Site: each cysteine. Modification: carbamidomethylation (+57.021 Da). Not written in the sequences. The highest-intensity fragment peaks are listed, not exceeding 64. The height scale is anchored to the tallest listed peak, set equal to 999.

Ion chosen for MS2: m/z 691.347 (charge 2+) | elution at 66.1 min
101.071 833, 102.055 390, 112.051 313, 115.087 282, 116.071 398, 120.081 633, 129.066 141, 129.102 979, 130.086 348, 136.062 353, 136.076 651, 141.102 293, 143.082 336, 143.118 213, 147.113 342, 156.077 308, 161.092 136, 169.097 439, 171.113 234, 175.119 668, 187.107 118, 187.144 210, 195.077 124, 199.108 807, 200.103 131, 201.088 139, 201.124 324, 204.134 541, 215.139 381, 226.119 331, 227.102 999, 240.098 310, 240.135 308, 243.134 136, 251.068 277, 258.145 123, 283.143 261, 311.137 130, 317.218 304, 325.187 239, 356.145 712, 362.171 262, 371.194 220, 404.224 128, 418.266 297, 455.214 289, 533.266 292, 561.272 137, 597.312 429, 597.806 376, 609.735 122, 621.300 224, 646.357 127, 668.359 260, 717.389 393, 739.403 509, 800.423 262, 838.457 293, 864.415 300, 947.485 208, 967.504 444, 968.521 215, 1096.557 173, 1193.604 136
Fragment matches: 175.12 = y1; 404.22 = y3; 533.27 = y4; 646.36 = y5; 717.39 = y6; 864.42 = y7; 243.13 = b2; 371.19 = b3; 800.42 = y7-CH4SO; 561.27 = y9-H2O^2; 215.14 = a2; 101.07 = immonium Q; 102.06 = immonium E; 120.08 = immonium F
Proposed peptide: LEQFM(+15.99)ALETQR, probability 90%
Modifications: oxidation on M5 | Calculated monoisotopic mass: 1380.6708 Da | Matched intensity: 23% | Backbone bonds with an ion: 8 of 10 | Source protein: Histidine-containing phosphotransfer protein (D9Q98_002139, A0A9D4Z0F9) | Position in protein: 130-140 | Organism: Chlorella vulgaris

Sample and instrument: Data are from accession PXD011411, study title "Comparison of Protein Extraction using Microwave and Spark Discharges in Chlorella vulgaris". Sample species: Chlorella vulgaris. Pellets bead-homogenised in TRIS/NaCl/TCEP buffer with CHAPS rinse; acetone precipitation, TCEP reduction, iodoacetamide alkylation, trypsin digestion, C18 stage-tip desalting; nano-LC reversed-phase C18 245 min gradient on Q Exactive, DDA Top10 HCD, label-free. The digesting enzyme was trypsin. The instrument was Q Exactive, and the fragmentation method was HCD.